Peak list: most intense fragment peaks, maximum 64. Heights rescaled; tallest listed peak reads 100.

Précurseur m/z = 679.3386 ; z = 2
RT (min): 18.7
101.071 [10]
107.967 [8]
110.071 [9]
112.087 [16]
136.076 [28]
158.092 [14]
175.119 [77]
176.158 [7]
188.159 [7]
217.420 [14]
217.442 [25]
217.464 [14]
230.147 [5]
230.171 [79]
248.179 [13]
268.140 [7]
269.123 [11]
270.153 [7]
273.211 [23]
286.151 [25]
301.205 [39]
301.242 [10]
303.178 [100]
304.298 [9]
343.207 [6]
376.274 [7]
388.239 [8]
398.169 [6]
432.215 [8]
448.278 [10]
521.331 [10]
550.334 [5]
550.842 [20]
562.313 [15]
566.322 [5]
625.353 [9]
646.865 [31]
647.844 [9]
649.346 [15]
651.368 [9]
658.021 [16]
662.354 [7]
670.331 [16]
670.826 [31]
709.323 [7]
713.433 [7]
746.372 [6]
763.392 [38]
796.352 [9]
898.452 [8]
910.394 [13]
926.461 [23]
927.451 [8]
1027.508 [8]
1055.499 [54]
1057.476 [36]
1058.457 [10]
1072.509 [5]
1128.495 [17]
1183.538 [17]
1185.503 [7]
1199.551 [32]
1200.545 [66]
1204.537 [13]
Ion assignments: imm Q = 101.071, imm R-NH3 = 112.087, imm Y = 136.076, y1-NH3 = 158.092, y1 = 175.119, whole tag = 230.171, a1 = 273.211, y2-NH3 = 286.151, b1 = 301.205, y2 = 303.178, y3 = 432.215, b2 = 448.278, b3 = 562.313, b4 = 649.346, prec-H2O(2+) = 670.331, prec-NH3(2+) = 670.826, y5 = 709.323, b5-NH3 = 746.372, b5 = 763.392, y6 = 796.352, a6 = 898.452, y7 = 910.394, b6 = 926.461, b7 = 1055.499, y8 = 1057.476, b8 = 1183.538
Assignment: [+229.1629]-AFNSNYEQR 99%
Theoretical neutral mass: 1356.6625 Da | Error: +0.1 ppm | Protein: Brefeldin A-inhibited guanine nucleotide-exchange protein 2 (Arfgef2, Q7TSU1) | Location: 1634-1642 | Taxon: Rattus norvegicus | Order not fixed by the main ion series: none

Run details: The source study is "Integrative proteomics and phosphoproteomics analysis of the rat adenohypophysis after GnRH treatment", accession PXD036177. Organism(s): Rattus norvegicus. Recorded for this sample: material: adenohypophysis; multiplexed conditions: negative control and GnRH (gonadorelin) treated. The digest was prepared with trypsin. MS2 spectra: HCD, acquired on Q Exactive HF.